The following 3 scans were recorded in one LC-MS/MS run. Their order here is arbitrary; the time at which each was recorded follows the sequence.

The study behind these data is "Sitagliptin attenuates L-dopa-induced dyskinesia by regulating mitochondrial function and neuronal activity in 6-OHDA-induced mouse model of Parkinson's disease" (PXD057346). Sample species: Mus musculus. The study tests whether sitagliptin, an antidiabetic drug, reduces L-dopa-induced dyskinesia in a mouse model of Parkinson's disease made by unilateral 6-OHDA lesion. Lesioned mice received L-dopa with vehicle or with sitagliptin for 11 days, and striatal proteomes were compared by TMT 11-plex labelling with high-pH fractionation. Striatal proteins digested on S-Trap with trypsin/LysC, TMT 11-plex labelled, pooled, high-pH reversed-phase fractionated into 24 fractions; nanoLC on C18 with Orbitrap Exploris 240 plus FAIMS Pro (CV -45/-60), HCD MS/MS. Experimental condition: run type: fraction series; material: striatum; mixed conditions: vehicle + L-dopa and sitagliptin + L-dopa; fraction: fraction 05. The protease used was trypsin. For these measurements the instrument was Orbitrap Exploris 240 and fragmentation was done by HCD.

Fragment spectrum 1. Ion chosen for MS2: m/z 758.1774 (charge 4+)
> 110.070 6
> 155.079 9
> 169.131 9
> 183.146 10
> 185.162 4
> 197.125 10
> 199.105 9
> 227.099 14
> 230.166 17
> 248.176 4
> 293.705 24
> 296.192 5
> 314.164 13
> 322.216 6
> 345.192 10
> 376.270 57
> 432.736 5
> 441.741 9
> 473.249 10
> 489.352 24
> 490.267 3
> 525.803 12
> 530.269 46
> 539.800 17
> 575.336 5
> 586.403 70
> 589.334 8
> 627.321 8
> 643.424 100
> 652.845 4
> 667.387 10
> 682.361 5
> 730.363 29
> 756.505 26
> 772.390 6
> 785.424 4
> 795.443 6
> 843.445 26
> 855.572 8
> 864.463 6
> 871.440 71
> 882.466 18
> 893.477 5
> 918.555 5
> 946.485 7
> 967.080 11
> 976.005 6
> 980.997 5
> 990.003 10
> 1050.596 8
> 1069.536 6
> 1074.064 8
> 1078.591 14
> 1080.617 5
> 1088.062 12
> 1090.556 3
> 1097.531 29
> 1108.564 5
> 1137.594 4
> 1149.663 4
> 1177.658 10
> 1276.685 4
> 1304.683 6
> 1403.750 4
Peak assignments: y1 at 376.270, y2 at 489.352, y3 at 586.403, y3^2 at 293.705, y4 at 643.424, y4^2 at 322.216, y5 at 756.505, y6 at 855.572, y13^2 at 918.555, y14^2 at 967.080, b1 at 345.192, b2 at 473.249, b3 at 530.269, b4 at 627.321, b6 at 871.440, b8 at 1097.531, b12^2 at 882.466, b13^2 at 946.485, b14^2 at 990.003, b16^2 at 1088.062, b17^2 at 1137.594, b14-H2O^2 at 980.997, a6 at 843.445, a8 at 1069.536, int(GP) at 155.079, int(PV-CO) at 169.131, int(PV) at 197.125, int(PE-CO) at 199.105, int(PE) at 227.099, int(PVV) at 296.192, int(PPK[TMT6plex]N[Deamidated]) at 667.387, int(PK[TMT6plex]N[Deamidated]QS) at 785.424, int(PPK[TMT6plex]N[Deamidated]Q) at 795.443, int(PEPPK[TMT6plex]N[Deamidated]) at 893.477, tag ion at 230.166
What it could be:
1. [TMT6plex]-DQGPMLPEPPK[TMT6plex]N[Deamidated]QSPVVLGPIK[TMT6plex]: 95%
Retention time: 84.1 min

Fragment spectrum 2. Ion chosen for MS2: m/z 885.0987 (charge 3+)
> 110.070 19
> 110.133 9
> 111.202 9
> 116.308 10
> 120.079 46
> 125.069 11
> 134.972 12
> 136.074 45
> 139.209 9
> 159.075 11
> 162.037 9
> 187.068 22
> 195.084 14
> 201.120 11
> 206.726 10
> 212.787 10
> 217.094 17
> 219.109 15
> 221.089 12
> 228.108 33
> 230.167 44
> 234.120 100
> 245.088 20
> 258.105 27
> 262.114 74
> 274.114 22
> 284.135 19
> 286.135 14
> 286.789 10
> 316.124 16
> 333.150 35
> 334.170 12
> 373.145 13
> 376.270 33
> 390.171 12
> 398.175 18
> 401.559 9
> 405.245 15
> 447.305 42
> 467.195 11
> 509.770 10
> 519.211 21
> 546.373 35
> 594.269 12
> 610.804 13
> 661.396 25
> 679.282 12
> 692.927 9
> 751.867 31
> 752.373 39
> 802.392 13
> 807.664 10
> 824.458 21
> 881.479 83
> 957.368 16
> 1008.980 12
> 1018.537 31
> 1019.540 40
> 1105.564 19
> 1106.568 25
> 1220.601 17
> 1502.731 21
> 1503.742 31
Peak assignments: y1 at 376.270, y2 at 447.305, y3 at 546.373, y4 at 661.396, y5 at 824.458, y6 at 881.479, y7 at 1018.537, y7^2 at 509.770, y8 at 1105.564, y11 at 1502.731, y11^2 at 751.867, y12^2 at 802.392, b2 at 262.114, b3 at 333.150, b4 at 390.171, b5 at 519.211, b2-NH3 at 245.088, b3-NH3 at 316.124, b4-NH3 at 373.145, a2 at 234.120, int(GE-CO) at 159.075, int(GE) at 187.068, int(HG) at 195.084, int(VT) at 201.120, int(FA) at 219.109, int(GY) at 221.089, int(AGE) at 258.105, int(PW) at 284.135, int(GEV) at 286.135, int(LGY) at 334.170, int(PWN) at 398.175, int(PWNSHG) at 679.282, imm. H at 110.070, imm. F at 120.079, imm. Y at 136.074, tag ion at 230.167, y11^2 iso1 at 752.373, y7 iso1 at 1019.540, y8 iso1 at 1106.568, y11 iso1 at 1503.742
What it could be:
1. NFAGEVLGYVTPWNSHGYDVAK[TMT6plex]: 99%
Retention time: 91.1 min

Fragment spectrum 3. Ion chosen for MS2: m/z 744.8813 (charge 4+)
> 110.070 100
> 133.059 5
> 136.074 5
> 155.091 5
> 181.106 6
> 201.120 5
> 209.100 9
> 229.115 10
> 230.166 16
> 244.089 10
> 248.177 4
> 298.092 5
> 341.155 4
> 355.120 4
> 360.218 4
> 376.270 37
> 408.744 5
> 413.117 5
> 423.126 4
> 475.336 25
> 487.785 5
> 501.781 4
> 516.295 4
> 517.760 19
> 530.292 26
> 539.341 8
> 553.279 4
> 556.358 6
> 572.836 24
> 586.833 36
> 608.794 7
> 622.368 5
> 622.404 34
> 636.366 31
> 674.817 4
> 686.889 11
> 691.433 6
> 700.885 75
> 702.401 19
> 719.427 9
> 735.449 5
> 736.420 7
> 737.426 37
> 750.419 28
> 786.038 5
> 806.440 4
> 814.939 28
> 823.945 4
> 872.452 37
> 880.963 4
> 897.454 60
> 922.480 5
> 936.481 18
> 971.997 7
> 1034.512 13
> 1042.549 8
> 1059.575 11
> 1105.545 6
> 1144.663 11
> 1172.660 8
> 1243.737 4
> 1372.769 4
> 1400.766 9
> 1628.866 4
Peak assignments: y1 at 376.270, y2 at 475.336, y3 at 622.404, y4 at 737.426, y5 at 897.454, y6 at 1034.512, y6^2 at 517.760, y7 at 1105.545, y7^2 at 553.279, y9^2 at 674.817, b4 at 719.427, b4^2 at 360.218, b5^2 at 408.744, b6^2 at 501.781, b7 at 1059.575, b7^2 at 530.292, b8 at 1172.660, b8^2 at 586.833, b9^2 at 636.366, b10 at 1400.766, b10^2 at 700.885, b11^2 at 750.419, b12 at 1628.866, b12^2 at 814.939, b13^2 at 872.452, b14^2 at 936.481, b15^2 at 971.997, y8-NH3^2 at 608.794, b3-NH3 at 539.341, b4-NH3 at 702.401, b7-NH3 at 1042.549, a4 at 691.433, a8 at 1144.663, a10 at 1372.769, int(AH-CO) at 181.106, int(VE-CO) at 201.120, int(AH) at 209.100, int(VE) at 229.115, int(N[Deamidated]Q) at 244.089, int(HC[Carbamidomethyl]) at 298.092, int(PWG) at 341.155, int(HC[Carbamidomethyl]D) at 413.117, int(C[Carbamidomethyl]DF) at 423.126, imm. H at 110.070, imm. Y at 136.074, tag ion at 230.166
What it could be:
1. [TMT6plex]-GRLYPWGIVEVEN[Deamidated]QAHC[Carbamidomethyl]DFVK[TMT6plex]: 98%
Retention time: 79.4 min